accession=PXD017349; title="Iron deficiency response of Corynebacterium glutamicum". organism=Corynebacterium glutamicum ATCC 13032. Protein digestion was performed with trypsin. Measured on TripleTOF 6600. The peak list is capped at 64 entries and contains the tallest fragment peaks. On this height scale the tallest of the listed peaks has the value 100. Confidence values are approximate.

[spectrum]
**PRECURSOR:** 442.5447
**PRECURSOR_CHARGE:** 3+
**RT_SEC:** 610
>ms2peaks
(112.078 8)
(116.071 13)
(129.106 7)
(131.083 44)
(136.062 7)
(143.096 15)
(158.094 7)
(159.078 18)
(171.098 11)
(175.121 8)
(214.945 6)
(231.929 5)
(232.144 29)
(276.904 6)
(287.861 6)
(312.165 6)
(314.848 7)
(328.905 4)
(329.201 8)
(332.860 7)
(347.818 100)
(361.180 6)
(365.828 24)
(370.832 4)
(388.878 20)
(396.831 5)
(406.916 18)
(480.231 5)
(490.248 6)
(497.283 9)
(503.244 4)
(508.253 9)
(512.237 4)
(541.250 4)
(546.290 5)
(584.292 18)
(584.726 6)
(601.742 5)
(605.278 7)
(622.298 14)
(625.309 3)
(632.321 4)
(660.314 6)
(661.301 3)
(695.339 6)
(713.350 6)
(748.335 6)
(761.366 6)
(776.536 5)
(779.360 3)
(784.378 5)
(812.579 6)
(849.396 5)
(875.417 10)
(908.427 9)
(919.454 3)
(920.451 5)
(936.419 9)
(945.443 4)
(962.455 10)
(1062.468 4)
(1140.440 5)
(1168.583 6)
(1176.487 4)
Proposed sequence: SASTSNRNFEGR (firm)
Elemental formula: C52H84N20O21 | Monoisotopic mass: 1324.6120 Da | Precursor error: +0.2 ppm | Matched intensity: 30% | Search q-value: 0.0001 | Source protein: 3-isopropylmalate dehydratase large subunit (leuC, P58946) | Location: 440-451 | Order taken from the database: S1-A2, S3-T4, S5-R7
Fragment annotation:
175.12  y1
232.14  y2
361.18  y3
508.25  y4
622.30  y5
490.25  y8^2
584.29  y10^2
159.08  b2
158.09  y1-NH3
605.28  y5-NH3
761.37  y6-NH3
875.42  y7-NH3
962.46  y8-NH3
131.08  a2